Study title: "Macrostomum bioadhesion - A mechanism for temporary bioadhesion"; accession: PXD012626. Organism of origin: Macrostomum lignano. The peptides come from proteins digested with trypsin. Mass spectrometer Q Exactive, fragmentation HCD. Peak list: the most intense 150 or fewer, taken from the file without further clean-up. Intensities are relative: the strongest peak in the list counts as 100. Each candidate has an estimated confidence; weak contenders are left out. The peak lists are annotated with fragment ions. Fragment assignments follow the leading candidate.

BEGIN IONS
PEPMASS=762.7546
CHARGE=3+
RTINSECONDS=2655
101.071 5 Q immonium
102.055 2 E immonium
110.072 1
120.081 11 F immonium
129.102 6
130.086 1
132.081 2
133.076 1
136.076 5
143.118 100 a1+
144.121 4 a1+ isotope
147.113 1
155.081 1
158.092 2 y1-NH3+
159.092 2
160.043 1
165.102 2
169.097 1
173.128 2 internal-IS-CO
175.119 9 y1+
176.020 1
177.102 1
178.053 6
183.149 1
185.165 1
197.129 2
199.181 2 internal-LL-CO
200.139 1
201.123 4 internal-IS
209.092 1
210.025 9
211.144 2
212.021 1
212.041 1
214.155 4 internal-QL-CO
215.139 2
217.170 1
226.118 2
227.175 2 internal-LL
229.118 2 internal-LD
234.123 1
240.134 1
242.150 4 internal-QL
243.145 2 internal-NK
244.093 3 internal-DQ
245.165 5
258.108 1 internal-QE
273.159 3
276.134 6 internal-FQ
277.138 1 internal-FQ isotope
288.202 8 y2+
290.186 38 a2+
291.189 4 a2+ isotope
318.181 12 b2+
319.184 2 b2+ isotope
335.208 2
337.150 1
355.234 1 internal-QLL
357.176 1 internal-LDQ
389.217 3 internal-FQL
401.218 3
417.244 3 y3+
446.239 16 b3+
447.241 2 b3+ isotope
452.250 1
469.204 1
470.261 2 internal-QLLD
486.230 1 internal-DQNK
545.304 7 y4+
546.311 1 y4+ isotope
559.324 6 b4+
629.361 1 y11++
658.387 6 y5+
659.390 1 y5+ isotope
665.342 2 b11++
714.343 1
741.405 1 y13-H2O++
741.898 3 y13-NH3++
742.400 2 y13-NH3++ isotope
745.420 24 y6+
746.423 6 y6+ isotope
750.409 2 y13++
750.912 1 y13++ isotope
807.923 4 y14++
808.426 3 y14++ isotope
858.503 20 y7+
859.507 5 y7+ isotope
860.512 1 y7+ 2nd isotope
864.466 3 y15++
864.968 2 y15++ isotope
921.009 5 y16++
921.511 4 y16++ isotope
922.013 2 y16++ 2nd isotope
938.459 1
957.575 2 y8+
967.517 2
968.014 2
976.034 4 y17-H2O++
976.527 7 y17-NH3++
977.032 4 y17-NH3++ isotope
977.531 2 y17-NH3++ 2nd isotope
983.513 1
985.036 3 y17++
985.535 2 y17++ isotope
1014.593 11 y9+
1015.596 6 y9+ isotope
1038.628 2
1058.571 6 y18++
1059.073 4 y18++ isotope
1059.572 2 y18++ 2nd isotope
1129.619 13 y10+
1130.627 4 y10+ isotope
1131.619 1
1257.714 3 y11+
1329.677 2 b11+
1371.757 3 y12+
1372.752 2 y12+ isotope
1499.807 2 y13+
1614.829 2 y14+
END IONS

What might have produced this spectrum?
(cam)-IFQLLDQNKDGVISLQELR
Certainty: 0.85

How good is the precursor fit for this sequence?
Against the calculated m/z of 762.7533, the error is +1.8 ppm.

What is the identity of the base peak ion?
The signal at m/z 143.118 corresponds to a1+, namely the first residue (I), charge 1+, minus CO.

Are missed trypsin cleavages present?
It contains 1, located after K9.

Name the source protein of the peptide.
EF-hand domain-containing protein (BOX15_Mlig030782g1, A0A267H1V9), residues 87 to 105.